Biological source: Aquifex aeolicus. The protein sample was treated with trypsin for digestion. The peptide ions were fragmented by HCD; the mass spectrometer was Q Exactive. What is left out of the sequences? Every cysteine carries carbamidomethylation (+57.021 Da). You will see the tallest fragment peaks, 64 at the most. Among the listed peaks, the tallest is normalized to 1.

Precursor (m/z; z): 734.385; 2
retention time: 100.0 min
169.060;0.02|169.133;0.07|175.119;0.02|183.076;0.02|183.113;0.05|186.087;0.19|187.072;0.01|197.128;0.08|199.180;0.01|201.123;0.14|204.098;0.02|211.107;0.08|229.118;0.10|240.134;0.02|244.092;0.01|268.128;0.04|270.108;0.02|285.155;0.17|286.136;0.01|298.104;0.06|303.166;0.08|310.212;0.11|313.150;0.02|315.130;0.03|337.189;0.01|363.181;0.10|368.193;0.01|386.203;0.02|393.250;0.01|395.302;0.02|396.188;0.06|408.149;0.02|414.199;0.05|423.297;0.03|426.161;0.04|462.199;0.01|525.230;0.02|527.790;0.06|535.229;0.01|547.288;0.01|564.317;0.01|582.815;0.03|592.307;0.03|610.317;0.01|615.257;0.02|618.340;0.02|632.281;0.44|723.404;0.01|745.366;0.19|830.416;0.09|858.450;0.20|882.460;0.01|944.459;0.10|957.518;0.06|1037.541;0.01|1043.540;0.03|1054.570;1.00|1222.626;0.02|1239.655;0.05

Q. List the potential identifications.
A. EVGQPVIIPGDMGR
P(correct): 99%

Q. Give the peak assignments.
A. 175.119 -> y1, 363.181 -> y3, 535.229 -> y5, 632.281 -> y6, 745.366 -> y7, 858.450 -> y8, 957.518 -> y9, 1054.570 -> y10, 527.790 -> y10(2+), 1239.655 -> y12, 229.118 -> b2, 414.199 -> b4, 610.317 -> b6, 723.404 -> b7, 615.257 -> y6-NH3, 1037.541 -> y10-NH3, 582.815 -> y11-H2O(2+), 1222.626 -> y12-NH3, 211.107 -> b2-H2O, 268.128 -> b3-H2O, 396.188 -> b4-H2O, 592.307 -> b6-H2O, 201.123 -> a2, 386.203 -> a4, 169.133 -> int. PV-CO, 186.087 -> int. GQ, 197.128 -> int. PV, 270.108 -> int. PGD, 285.155 -> int. VGQ, 310.212 -> int. PVI, 423.297 -> int. PVII